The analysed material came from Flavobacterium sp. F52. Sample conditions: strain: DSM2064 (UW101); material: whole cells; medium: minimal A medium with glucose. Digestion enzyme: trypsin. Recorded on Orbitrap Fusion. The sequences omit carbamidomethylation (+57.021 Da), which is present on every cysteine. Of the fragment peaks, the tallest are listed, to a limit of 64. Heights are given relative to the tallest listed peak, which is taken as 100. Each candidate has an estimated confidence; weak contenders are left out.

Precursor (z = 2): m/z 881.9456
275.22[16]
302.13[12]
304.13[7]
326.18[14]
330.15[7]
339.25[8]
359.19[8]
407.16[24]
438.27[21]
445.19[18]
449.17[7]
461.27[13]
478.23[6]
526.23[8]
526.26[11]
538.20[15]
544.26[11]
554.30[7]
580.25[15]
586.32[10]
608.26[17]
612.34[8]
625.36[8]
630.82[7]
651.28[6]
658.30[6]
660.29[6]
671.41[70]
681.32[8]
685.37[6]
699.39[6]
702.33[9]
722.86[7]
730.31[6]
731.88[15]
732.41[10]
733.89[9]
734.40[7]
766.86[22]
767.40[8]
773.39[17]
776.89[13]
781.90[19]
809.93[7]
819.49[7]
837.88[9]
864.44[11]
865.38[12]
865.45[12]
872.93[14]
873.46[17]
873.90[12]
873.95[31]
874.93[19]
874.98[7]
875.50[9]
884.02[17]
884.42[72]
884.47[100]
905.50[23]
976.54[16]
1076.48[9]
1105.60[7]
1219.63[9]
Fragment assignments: 461.27: y4 | 671.41: y6 +PI | 905.50: y8 +SF | 976.54: y9 +A | 1219.63: y11 +DQ | 781.90: y14++ +TLE | 302.13: b3 +AET | 544.26: b5 +LE | 722.86: y13-NH3++ | 872.93: parent-H2O++
Peptide matches:
#1 AETLEDQASFPIKDAK 0.99
Mods: none | Monoisotopic mass: 1761.8785 Da | Precursor error: -1.0 ppm | Share of listed intensity explained: 21% | Backbone bonds with an ion: 7 of 15